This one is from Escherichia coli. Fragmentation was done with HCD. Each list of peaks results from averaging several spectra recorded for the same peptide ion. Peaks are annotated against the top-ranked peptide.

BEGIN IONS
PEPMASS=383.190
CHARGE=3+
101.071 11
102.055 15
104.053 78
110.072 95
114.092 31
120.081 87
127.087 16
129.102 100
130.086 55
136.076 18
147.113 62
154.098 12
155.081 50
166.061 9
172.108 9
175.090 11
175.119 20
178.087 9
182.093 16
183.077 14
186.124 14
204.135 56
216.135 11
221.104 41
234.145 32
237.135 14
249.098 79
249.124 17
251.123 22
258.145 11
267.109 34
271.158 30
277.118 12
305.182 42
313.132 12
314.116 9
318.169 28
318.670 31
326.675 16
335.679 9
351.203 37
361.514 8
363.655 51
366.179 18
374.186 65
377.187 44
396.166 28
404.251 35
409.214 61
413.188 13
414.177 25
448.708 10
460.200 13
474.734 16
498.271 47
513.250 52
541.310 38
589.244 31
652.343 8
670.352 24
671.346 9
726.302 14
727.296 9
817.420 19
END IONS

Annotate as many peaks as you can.
- y1, 147.113
- y2, 234.145
- y3, 305.182
- y4, 404.251
- y5, 541.310
- y5^2, 271.158
- y6, 670.352
- y6^2, 335.679
- y7, 817.420
- y7^2, 409.214
- y8^2, 474.734
- y1-H2O, 129.102
- y1-NH3, 130.086
- y2-H2O, 216.135
- y6-H2O, 652.343
- y6-H2O^2, 326.675
- b2-H2O, 182.093
- b2-NH3, 183.077
- b3-H2O, 313.132
- b3-NH3, 314.116
- b4-H2O, 460.200
- b5-H2O, 589.244
- b6-H2O, 726.302
- b6-H2O^2, 363.655
- b7-H2O^2, 413.188
- b8-H2O^2, 448.708
- a1, 101.071
- a2, 172.108
- precursor-H2O^3, 377.187
- int HV, 237.135
- int EH-H2O, 249.098
- int FE-CO, 249.124
- int VAS, 258.145
- int EH, 267.109
- int FE, 277.118
- int EHV, 366.179
- int FEH-H2O, 396.166
- int FEH, 414.177
- int FEHV, 513.250
- immonium E, 102.055
- immonium M, 104.053
- immonium H, 110.072
- immonium F, 120.081
- y6 isotope, 671.346
- b6-H2O isotope, 727.296

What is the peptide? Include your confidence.
QAMFEHVASK (99%)

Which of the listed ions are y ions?
y1, y2, y3, y4, y5, y6, y7 and y8.